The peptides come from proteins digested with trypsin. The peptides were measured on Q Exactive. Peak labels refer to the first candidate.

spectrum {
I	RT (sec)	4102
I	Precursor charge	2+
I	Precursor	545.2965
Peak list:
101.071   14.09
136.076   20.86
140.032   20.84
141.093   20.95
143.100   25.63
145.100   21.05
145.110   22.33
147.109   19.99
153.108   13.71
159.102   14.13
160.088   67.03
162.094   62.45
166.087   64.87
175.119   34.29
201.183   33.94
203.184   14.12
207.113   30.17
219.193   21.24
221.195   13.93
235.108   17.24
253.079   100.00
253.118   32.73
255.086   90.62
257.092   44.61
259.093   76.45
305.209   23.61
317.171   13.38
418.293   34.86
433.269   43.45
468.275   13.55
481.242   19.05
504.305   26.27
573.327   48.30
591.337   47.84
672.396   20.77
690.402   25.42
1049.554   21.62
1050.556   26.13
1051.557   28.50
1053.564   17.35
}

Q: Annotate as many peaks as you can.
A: Q immonium 101.071; y1 166.087; y2-H2O 235.108; y2 253.118; whole tag 305.209; b1 433.269; y4-H2O 481.242; b2 504.305; b3-H2O 573.327; b3 591.337; b4-H2O 672.396; b4 690.402

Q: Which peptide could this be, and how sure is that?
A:
- [iTRAQ8plex]-QASVFSF, confident, 99%

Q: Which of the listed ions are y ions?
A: y1 and y2.

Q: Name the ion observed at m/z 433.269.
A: That's b1 at m/z 433.269, in other words the first residue (Q), charge 1+.